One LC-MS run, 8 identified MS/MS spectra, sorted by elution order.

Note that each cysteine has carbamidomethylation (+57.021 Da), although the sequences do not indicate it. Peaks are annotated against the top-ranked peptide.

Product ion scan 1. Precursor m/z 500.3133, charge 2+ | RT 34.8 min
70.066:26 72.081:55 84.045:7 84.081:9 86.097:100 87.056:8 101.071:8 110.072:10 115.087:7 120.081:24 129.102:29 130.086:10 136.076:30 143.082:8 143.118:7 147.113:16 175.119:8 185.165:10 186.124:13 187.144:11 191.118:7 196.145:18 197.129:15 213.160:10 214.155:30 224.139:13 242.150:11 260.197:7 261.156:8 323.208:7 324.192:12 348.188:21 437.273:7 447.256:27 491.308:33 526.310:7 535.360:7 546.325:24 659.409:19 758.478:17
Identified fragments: 86.097 = imm(L/I), 72.081 = imm(V), 491.308 = parent-H2O++, 214.155 = a_2, 129.102 = y_1-H2O, 447.256 = y_4, 546.325 = y_5, 348.188 = y_3, 659.409 = y_6, 758.478 = y_7, 147.113 = y_1, 224.139 = b_2-H2O, 324.192 = b_3-NH3, 242.150 = b_2, 185.165 = internal-IV-CO, 130.086 = y_1-NH3, 213.160 = internal-IV, 84.081 = imm(K-NH3), 261.156 = y_2, 101.071 = a_1, 87.056 = imm(N), 535.360 = b_5-H2O, 323.208 = b_3-H2O, 84.045 = imm(Q-NH3), 437.273 = b_4-NH3
Sequence: QIVLVVSNK [near certain]
PTMs: none
Precursor error: -0.4 ppm
Bond coverage: 7 of 8
Stretches of unproven order: Q1-I2

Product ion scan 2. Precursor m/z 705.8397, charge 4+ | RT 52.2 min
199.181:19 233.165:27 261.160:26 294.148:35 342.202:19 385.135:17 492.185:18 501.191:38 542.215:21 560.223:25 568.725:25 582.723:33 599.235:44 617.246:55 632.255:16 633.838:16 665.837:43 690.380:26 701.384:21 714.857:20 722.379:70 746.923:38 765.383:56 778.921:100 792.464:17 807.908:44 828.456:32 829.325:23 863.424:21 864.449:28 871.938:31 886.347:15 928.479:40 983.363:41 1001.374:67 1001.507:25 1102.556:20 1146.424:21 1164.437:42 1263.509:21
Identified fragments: 778.921 = y_14++, 722.379 = y_13++, 1001.374 = b_10, 765.383 = y_7, 617.246 = b_6, 599.235 = b_6-H2O, 665.837 = y_12++, 1164.437 = b_11, 983.363 = b_10-H2O, 746.923 = y_14-CH4SO++, 501.191 = b_10++, 294.148 = y_2, 582.723 = b_11++, 828.456 = y_15++, 864.449 = y_8, 690.380 = y_13-CH4SO++, 1001.507 = y_9, 560.223 = b_5, 829.325 = b_8, 1146.424 = b_11-H2O, 701.384 = y_7-CH4SO, 542.215 = b_5-H2O, 1263.509 = b_12, 1102.556 = y_10, 342.202 = internal-LLD, 492.185 = b_10-H2O++, 385.135 = internal-PN[+0.9840]GD, 633.838 = y_12-CH4SO++, 632.255 = b_12++, 886.347 = b_9
Sequence: EGRGCGPN[+0.9840]GDYVLLDLTHVGAETIM[+15.9949]K at M+1 [very likely]
PTMs: deamidation on N8 and oxidation on M25
Bond coverage: 14 of 25
Stretches of unproven order: E1-C5, P7-N8, D15-L16, G20-I24, M25-K26

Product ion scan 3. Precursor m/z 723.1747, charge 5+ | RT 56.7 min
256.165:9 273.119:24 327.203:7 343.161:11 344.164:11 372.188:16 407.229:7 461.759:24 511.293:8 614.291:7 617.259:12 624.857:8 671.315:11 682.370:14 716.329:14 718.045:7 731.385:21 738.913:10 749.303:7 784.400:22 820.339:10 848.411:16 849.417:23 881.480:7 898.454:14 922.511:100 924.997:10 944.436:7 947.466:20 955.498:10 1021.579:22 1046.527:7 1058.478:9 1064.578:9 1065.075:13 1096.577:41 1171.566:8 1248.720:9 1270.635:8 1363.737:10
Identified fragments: 922.511 = y_8, 1096.577 = y_21++, 461.759 = y_8++, 273.119 = internal-SGQ, 784.400 = b_8, 1021.579 = y_9, 731.385 = y_21+++, 947.466 = b_9, 372.188 = internal-VSGQ, 682.370 = y_13++, 1065.075 = y_21-CH4SO++ isotope, 617.259 = internal-PM[+15.9949]VSGE, 344.164 = internal-VPM[+15.9949], 671.315 = b_7, 343.161 = internal-IDGG, 1363.737 = y_13, 738.913 = y_14++, 924.997 = y_18++, 1064.578 = y_21-CH4SO++, 511.293 = y_9++, 624.857 = y_12++, 881.480 = y_17++, 327.203 = internal-GGIV, 1046.527 = b_10
Sequence: AVAADGWLYVSGQVPM[+15.9949]VSGEVIDGGIVPQTHQAIK at M+3 [very likely]
PTMs: oxidation on M16
Bond coverage: 12 of 34
Stretches of unproven order: A1-W7, S11-V14, P15-V17, G19-V21, G24-I26, P28-K35

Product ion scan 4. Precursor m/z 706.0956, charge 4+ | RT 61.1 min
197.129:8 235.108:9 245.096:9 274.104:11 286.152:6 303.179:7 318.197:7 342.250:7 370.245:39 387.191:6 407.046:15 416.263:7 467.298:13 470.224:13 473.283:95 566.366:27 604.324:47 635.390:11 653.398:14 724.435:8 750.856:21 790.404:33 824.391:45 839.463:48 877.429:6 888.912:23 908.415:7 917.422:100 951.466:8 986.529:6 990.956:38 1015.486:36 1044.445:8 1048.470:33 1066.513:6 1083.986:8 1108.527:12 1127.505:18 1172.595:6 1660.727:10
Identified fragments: 917.422 = y_14++, 473.283 = y_4, 839.463 = b_9, 604.324 = y_5, 824.391 = y_12++, 370.245 = b_4, 990.956 = y_15++, 1015.486 = b_18++, 790.404 = y_6, 1048.470 = y_16++, 566.366 = b_6, 888.912 = y_13++, 750.856 = y_11++, 1127.505 = y_18++, 653.398 = b_7, 470.224 = internal-PVSAD, 467.298 = b_5, 1108.527 = b_19++, 274.104 = internal-SAD, 635.390 = b_7-H2O, 197.129 = internal-PV, 724.435 = b_8, 1083.986 = y_17++, 303.179 = y_2, 342.250 = a_4, 318.197 = b_7-H2O++, 416.263 = y_3, 908.415 = y_14-H2O++, 877.429 = b_16++, 986.529 = b_10, 1172.595 = b_12, 1066.513 = y_8, 387.191 = y_6-NH3++, 286.152 = y_2-NH3
Sequence: KAGLPVSADFGEFYRDFEWMGLQR at M+2 [near certain]
PTMs: none
Bond coverage: 16 of 23
Stretches of unproven order: K1-L4, Y14-D16, F17-E18, Q23-R24

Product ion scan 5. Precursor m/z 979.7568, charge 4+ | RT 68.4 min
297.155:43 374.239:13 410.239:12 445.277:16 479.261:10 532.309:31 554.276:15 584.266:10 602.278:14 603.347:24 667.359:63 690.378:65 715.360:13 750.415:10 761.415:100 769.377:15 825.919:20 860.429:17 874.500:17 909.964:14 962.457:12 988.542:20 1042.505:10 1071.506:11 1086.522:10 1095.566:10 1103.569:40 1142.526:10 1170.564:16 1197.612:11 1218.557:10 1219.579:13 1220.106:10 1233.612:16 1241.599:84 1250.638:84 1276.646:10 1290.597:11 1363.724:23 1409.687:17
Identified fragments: 761.415 = y_8, 1250.638 = y_12, 1241.599 = b_12, 690.378 = y_7, 667.359 = b_6, 297.155 = internal-PAQ, 1103.569 = y_11, 532.309 = y_5, 603.347 = y_6, 1363.724 = y_13, 988.542 = y_10, 825.919 = b_16++, 874.500 = y_9, 860.429 = b_17-H2O++, 1409.687 = b_14, 1170.564 = b_11, 1233.612 = y_12-NH3, 445.277 = y_4, 769.377 = b_15++, 554.276 = b_5, 909.964 = b_18-H2O++, 374.239 = y_3, 410.239 = internal-PAQL, 1042.505 = b_9
Sequence: VSMVHIPYN[+0.9840]GAAPAQLSVLSGQTDLIFDNLASASANIK at M+2 [very likely]
PTMs: deamidation on N9
Bond coverage: 19 of 37
Stretches of unproven order: V1-H5, P7-N9, G10-A11, P13-A14, S17-L25, N36-K38

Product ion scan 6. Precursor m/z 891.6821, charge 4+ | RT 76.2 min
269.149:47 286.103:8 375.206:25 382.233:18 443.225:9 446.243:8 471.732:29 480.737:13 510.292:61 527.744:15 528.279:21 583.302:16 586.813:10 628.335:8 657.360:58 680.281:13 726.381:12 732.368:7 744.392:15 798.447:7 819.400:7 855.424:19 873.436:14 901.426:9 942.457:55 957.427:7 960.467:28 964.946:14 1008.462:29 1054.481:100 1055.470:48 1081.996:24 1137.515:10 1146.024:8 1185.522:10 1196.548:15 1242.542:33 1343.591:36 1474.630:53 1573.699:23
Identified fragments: 1054.481 = y_10, 510.292 = b_4, 657.360 = b_5, 942.457 = b_8-H2O, 1474.630 = y_14, 269.149 = b_2, 1343.591 = y_13, 1242.542 = y_12, 1008.462 = y_20++, 960.467 = b_8, 375.206 = y_3, 1081.996 = y_21++, 1573.699 = y_15, 855.424 = b_7-H2O, 382.233 = b_3, 583.302 = y_5, 744.392 = b_6, 527.744 = y_10++, 1196.548 = y_23++, 873.436 = b_7, 964.946 = y_19++, 726.381 = b_6-H2O, 1137.515 = y_22-NH3++, 1185.522 = y_11, 1146.024 = y_22++, 446.243 = y_4, 957.427 = y_9
Sequence: [+26.0157]-IELQFSESLVTQFSGANLVMTGMPGMADHAPMK [very likely]
PTMs: an acetaldehyde adduct on the N-terminus
Precursor error: +0.7 ppm
Bond coverage: 22 of 32
Stretches of unproven order: I1-E2, L9-V10, G15-L18, G25-D28, P31-K33

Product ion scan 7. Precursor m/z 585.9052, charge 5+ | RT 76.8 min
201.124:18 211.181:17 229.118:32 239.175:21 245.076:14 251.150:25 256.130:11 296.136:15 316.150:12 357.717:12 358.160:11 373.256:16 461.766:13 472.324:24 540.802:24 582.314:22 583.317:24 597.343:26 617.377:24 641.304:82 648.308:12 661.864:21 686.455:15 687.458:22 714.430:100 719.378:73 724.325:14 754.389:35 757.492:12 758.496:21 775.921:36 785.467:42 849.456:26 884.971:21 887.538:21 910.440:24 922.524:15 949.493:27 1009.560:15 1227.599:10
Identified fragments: 714.430 = y_6, 641.304 = b_6, 719.378 = y_13++, 785.467 = y_7, 775.921 = y_14++, 754.389 = b_7, 229.118 = internal-DI, 949.493 = y_17++, 597.343 = y_11++, 849.456 = y_15++, 251.150 = b_2, 540.802 = y_10++, 910.440 = b_9-H2O, 617.377 = y_5, 884.971 = y_16++, 661.864 = y_12++, 201.124 = internal-IS, 373.256 = y_3, 1009.560 = y_9, 296.136 = internal-ASH, 922.524 = y_8, 245.076 = internal-DE, 461.766 = y_8++, 357.717 = y_6++, 316.150 = internal-DIS, 358.160 = internal-LDE, 1227.599 = b_12
Sequence: LHGFADISSVEAFLDELASHAPPFVVR at M+1 [near certain]
PTMs: none
Bond coverage: 17 of 26
Stretches of unproven order: L1-H2, G3-D6, S8-V10, P23-F24, V25-R27

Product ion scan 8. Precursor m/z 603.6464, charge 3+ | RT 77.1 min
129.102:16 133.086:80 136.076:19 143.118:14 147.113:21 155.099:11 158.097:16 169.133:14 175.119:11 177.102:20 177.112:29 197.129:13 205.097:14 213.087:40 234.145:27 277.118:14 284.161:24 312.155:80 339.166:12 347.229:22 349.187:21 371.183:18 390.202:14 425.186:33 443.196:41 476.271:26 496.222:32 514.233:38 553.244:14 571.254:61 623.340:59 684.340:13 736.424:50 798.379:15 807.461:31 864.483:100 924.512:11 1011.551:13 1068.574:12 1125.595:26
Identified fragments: 864.483 = y_8, 312.155 = b_3, 571.254 = b_6, 623.340 = y_5, 736.424 = y_6, 443.196 = b_4, 213.087 = b_2, 514.233 = b_5, 425.186 = b_4-H2O, 496.222 = b_5-H2O, 807.461 = y_7, 234.145 = y_2, 476.271 = y_4, 1125.595 = y_11, 284.161 = a_3, 347.229 = y_3, 147.113 = y_1, 177.102 = internal-GF-CO, 129.102 = y_1-H2O, 798.379 = b_9, 553.244 = b_6-H2O, 390.202 = internal-LFE, 277.118 = internal-FE, 205.097 = internal-GF, 1011.551 = y_9, 684.340 = b_7, 1068.574 = y_10
Sequence: [+26.0157]-EGVMAGIGGFGALFELSK [very likely]
PTMs: an acetaldehyde adduct on the N-terminus
Precursor error: -0.3 ppm
Bond coverage: 16 of 17
Stretches of unproven order: E1-G2

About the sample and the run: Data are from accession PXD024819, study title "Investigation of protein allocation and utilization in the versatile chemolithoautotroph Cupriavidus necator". This sample is of Cupriavidus necator H16 origin. Sample details: strain: H16 (DSM 428); genome: GCA_000009285.2; material: whole cells; setting: chemostat steady state; medium: minimal medium, ammonium limitation (fructose carbon source); dilution rate: 0.20 per hour. Proteins were proteolysed with trypsin. How were the spectra acquired? On Q Exactive HF, using HCD.